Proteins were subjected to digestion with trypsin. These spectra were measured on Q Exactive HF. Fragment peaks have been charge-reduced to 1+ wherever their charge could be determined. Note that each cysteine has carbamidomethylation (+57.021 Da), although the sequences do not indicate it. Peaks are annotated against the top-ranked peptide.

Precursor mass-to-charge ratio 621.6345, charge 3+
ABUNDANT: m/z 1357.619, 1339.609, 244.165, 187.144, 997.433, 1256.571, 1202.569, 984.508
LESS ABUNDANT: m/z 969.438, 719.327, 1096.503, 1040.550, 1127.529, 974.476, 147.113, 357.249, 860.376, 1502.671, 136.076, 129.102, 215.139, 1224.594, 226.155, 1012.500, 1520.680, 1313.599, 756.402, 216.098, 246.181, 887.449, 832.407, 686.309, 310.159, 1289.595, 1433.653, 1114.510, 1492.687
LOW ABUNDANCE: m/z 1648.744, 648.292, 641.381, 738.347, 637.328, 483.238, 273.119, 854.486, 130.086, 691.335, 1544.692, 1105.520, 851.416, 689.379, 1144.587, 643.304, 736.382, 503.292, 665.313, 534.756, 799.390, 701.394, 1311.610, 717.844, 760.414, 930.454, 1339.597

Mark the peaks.
147.11 y1+
357.25 y3+
641.38 y5+
756.40 y6+
887.45 y7+
974.48 y8+
1105.52 y9+
1202.57 y10+
1289.60 y11+
1433.65 y13+
1648.74 y15+
215.14 b2+
129.10 y1-H2O+
130.09 y1-NH3+
1544.69 y14-NH3+
643.30 b7-H2O+
187.14 a2+
273.12 internal-SQG

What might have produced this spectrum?
TLSQGSSPMSMDFHPIK (fairly high, 95%) or TLSQGSSPMSMDFHIPK (very low, 5%)
The order of two neighbouring residues is in doubt.

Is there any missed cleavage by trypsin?
No.

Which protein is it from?
Protein TOPLESS (TPL, Q94AI7), residues 351 to 367; it is shared, with other genes numbering 7.

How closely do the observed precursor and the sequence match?
Error in ppm: +6.1 (calculated m/z 621.6307).

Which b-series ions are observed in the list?
b2.